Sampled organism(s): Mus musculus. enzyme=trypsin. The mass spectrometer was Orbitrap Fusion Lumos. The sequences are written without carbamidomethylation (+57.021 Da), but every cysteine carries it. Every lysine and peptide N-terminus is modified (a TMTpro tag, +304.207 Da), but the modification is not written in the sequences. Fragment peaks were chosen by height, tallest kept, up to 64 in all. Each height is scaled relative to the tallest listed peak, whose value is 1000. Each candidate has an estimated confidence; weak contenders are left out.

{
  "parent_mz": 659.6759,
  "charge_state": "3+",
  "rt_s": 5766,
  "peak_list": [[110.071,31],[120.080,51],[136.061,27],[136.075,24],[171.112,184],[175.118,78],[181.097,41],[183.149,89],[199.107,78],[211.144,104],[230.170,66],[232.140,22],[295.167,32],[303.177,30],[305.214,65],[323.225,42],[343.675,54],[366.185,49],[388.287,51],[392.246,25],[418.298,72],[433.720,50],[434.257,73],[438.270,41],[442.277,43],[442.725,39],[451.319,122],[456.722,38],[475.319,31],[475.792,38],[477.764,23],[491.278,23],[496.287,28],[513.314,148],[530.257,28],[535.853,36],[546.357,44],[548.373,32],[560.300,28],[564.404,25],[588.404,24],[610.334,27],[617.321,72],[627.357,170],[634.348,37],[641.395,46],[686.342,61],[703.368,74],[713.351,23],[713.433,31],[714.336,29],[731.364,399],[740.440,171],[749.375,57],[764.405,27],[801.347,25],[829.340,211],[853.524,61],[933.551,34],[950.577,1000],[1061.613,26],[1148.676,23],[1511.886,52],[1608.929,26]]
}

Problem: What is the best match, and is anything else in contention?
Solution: EGS[Phospho]GNPTPLINPLAGR
Confidence in the match: almost certain

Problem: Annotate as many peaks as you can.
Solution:
internal PT-CO 171.11
y1 175.12
internal PT-H2O 181.10
internal PL-CO 183.15
internal PT 199.11
internal PL 211.14
y2 232.14
y3 303.18
tag ion 305.21
b1 434.26
internal PLIN 438.27
y9++ 475.79
b2 491.28
y5-NH3 496.29
y5 513.31
b3-H3PO4 560.30
y6-NH3 610.33
b4-H3PO4 617.32
y6 627.36
b5-H3PO4 731.36
y7 740.44
a5 801.35
b5 829.34
y8 853.52
y9-NH3 933.55
y9 950.58
y11 1148.68

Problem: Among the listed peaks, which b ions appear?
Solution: b1, b2 and b5.

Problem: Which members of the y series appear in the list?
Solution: y1, y2, y3, y5, y6, y7, y8, y9 and y11.